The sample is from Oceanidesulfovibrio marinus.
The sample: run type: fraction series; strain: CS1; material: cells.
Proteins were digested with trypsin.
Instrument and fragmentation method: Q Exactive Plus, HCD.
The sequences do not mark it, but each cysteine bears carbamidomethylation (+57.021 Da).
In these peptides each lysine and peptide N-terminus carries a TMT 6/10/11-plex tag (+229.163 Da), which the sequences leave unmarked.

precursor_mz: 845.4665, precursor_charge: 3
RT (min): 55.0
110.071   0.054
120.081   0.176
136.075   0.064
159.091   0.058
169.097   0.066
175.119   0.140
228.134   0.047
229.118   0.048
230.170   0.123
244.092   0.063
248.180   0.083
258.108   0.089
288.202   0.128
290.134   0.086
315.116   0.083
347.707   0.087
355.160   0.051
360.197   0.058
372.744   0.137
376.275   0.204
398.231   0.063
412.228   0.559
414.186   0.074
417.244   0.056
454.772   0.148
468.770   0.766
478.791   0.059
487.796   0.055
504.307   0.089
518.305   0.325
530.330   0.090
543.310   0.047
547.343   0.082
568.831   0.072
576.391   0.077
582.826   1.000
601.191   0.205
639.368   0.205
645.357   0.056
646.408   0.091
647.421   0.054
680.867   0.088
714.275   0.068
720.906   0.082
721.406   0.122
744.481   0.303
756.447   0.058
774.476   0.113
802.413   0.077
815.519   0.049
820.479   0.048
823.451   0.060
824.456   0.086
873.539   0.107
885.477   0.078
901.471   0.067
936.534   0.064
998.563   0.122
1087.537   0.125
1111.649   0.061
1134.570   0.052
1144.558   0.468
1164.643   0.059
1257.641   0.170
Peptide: IVHDELVELLGGEQQDLELR
Estimated probability: 90%
Modifications: only the fixed ones
Molecular formula: C108[13C]4H185N28[15N]O37
Theoretical neutral mass: 2533.3591 Da
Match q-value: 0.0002
From protein: Signal recognition particle protein (ffh, A0A6P1ZKA0)
Protein positions: 77-96
Taxon: Oceanidesulfovibrio marinus
Matched peaks:
110.071   0.054 [imm H]
120.081   0.176 [?]
136.075   0.064 [?]
159.091   0.058 [?]
169.097   0.066 [?]
175.119   0.140 [y1+]
228.134   0.047 [int LGG]
229.118   0.048 [int VE]
230.170   0.123 [intact tag]
244.092   0.063 [int QD]
248.180   0.083 [?]
258.108   0.089 [int EQ]
288.202   0.128 [y2+]
290.134   0.086 [?]
315.116   0.083 [?]
347.707   0.087 [b4++]
355.160   0.051 [?]
360.197   0.058 [?]
372.744   0.137 [?]
376.275   0.204 [?]
398.231   0.063 [?]
412.228   0.559 [b5++]
414.186   0.074 [?]
417.244   0.056 [y3+]
454.772   0.148 [?]
468.770   0.766 [b6++]
478.791   0.059 [?]
487.796   0.055 [?]
504.307   0.089 [?]
518.305   0.325 [b7++]
530.330   0.090 [y4+]
543.310   0.047 [?]
547.343   0.082 [?]
568.831   0.072 [?]
576.391   0.077 [?]
582.826   1.000 [b8++]
601.191   0.205 [?]
639.368   0.205 [b9++]
645.357   0.056 [y5+]
646.408   0.091 [?]
647.421   0.054 [?]
680.867   0.088 [?]
714.275   0.068 [?]
720.906   0.082 [?]
721.406   0.122 [?]
744.481   0.303 [?]
756.447   0.058 [?]
774.476   0.113 [?]
802.413   0.077 [?]
815.519   0.049 [?]
820.479   0.048 [?]
823.451   0.060 [b5+]
824.456   0.086 [?]
873.539   0.107 [?]
885.477   0.078 [?]
901.471   0.067 [y7+]
936.534   0.064 [b6+]
998.563   0.122 [?]
1087.537   0.125 [y9+]
1111.649   0.061 [?]
1134.570   0.052 [?]
1144.558   0.468 [y10+]
1164.643   0.059 [b8+]
1257.641   0.170 [y11+]